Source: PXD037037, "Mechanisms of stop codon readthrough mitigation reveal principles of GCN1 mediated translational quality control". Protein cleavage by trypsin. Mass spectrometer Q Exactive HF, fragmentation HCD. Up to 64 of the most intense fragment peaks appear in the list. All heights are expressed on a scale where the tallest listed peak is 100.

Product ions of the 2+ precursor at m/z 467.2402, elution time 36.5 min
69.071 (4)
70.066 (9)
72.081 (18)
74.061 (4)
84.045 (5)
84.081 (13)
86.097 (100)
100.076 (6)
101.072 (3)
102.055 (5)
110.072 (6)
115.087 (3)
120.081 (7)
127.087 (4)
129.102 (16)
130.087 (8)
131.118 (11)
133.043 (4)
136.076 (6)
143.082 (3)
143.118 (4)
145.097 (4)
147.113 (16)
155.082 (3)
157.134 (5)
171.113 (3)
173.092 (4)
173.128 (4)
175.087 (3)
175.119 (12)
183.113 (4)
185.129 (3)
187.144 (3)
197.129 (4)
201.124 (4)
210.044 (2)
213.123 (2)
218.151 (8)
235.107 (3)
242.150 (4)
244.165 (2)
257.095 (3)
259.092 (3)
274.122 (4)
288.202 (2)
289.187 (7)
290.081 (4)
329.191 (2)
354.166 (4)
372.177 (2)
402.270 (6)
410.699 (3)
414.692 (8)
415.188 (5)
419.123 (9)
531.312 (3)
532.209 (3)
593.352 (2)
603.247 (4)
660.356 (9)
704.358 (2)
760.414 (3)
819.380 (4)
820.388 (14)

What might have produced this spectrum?
* IC(+57.02)EELAAK (0.99)

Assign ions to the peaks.
84.045 → imm(E-H2O)
84.081 → imm(K-NH3)
86.097 → imm(L/I)
102.055 → imm(E)
115.087 → int(AA-CO)
129.102 → y1-H2O
130.087 → y1-NH3
133.043 → imm(C(cam))
143.082 → int(AA)
147.113 → y1
157.134 → int(LA-CO)
185.129 → int(LA)
201.124 → y2-NH3
218.151 → y2
259.092 → int(EE)
274.122 → b2
289.187 → y3
290.081 → int(C(+57.02)E)
354.166 → int(EEL-H2O)
372.177 → int(EEL)
402.270 → y4
410.699 → y7(2+)
419.123 → int(C(+57.02)EE)
531.312 → y5
532.209 → b4
660.356 → y6
820.388 → y7